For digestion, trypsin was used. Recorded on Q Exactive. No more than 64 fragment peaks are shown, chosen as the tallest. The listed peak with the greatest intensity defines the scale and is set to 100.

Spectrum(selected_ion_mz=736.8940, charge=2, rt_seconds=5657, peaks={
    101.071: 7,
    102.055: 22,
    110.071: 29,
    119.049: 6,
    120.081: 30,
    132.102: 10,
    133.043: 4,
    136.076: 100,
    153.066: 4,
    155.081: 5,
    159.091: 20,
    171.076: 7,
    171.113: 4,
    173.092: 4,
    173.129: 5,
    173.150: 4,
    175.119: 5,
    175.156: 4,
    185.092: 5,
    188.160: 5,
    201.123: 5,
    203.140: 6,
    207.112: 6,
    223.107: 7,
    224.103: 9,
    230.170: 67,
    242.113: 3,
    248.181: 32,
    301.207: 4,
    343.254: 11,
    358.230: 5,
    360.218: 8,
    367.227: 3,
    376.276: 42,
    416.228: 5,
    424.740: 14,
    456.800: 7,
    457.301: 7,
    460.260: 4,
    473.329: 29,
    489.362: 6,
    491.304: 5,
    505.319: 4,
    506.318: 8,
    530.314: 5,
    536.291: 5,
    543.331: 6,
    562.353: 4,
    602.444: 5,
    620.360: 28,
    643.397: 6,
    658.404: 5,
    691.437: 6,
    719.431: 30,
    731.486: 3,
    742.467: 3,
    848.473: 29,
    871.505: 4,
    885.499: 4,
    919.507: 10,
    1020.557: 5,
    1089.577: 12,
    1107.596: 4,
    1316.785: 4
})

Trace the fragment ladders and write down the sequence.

Precursor (2+) at m/z 736.8940: neutral mass 1471.773 Da.

b series (read from the N-terminus; start 1.007, a proton):
b1 343.254: +342.247 = L/I with the terminal +229.16
b2 506.318: +163.064 = Y
b3 620.360: +114.042 = N
b4 719.431: +99.071 = V
b5 848.473: +129.042 = E
b6 919.507: +71.034 = A
b7 1020.557: +101.050 = T
b8 1107.596: +87.039 = S
The gap from the last b ion to the whole peptide (MH+, less water) is 347.17, which corresponds to a gap that this step does not resolve

These steps get as far as [TMT6plex]-LYNVEATS{347.17}, leaving the gaps open. Leu and Ile weigh the same, so both are written L.

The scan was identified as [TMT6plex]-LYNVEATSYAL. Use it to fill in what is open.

347.17 Da is YAL, whose residues add up to 347.185.
Its calculated mass is 1471.776 Da, and the precursor gives 1471.773.

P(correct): 0.99
Matched peaks:
ion	m/z
y1	132.102
y2	203.140
b1	343.254
b2	506.318
b3	620.360
b4	719.431
b5	848.473
b6	919.507
b7	1020.557
b8	1107.596
b8-H2O	1089.577
a4	691.437
E immonium	102.055
Y immonium	136.076
whole tag	230.170